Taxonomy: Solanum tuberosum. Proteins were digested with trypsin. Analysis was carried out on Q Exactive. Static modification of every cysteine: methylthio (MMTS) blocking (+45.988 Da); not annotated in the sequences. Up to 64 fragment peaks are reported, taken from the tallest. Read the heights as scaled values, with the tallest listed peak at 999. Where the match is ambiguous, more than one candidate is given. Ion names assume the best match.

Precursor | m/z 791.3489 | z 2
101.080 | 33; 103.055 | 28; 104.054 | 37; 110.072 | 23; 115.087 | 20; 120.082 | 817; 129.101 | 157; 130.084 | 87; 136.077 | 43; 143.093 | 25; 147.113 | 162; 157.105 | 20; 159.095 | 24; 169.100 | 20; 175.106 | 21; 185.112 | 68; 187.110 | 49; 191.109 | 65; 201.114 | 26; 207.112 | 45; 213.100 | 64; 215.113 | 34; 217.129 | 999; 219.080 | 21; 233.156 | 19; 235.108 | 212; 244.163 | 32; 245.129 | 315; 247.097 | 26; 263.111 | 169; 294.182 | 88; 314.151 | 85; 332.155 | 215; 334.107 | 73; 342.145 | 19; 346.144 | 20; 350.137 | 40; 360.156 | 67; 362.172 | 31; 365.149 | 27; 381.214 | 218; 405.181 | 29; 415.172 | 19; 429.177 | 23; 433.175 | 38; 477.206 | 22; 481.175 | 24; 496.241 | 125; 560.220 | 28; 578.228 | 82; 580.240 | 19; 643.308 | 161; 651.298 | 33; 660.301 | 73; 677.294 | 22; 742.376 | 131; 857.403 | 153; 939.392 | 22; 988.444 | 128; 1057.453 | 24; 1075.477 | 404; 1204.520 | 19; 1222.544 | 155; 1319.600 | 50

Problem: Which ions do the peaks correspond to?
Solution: 147.113 is y1 +K; 294.182 is y2 +F; 381.214 is y3 +S; 496.241 is y4 +D; 643.308 is y5 +F; 742.376 is y6 +V; 857.403 is y7 +D; 988.444 is y8 +M; 1075.477 is y9 +S; 1222.544 is y10 +F; 1319.600 is y11 +P; 660.301 is y11++; 360.156 is b3 +FDP; 939.392 is b8; 129.101 is y1-H2O; 130.084 is y1-NH3; 651.298 is y11-H2O++; 342.145 is b3-H2O; 235.108 is a2; 219.080 is internal SM; 245.129 is internal PF; 334.107 is internal SMD; 346.144 is internal MDV; 350.137 is internal FDS; 362.172 is internal DVF; 433.175 is internal SMDV; 481.175 is internal FSMD; 578.228 is internal PFSMD; 677.294 is internal PFSMDV; 104.054 is Imm-M; 120.082 is Imm-F

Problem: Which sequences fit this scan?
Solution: FDPFSMDVFDSFK
Est. probability: 0.99
Runners-up: none

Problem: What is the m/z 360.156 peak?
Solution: m/z 360.156: b3, the first 3 residues (FDP), charge 1+.

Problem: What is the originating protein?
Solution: SHSP domain-containing protein (KY290_029335, A0ABQ7ULQ2), residues 17 to 29 (shared; other genes: 1).

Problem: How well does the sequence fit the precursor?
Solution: -1.6 ppm, based on a calculated m/z of 791.3501.

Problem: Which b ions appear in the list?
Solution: b3 and b8.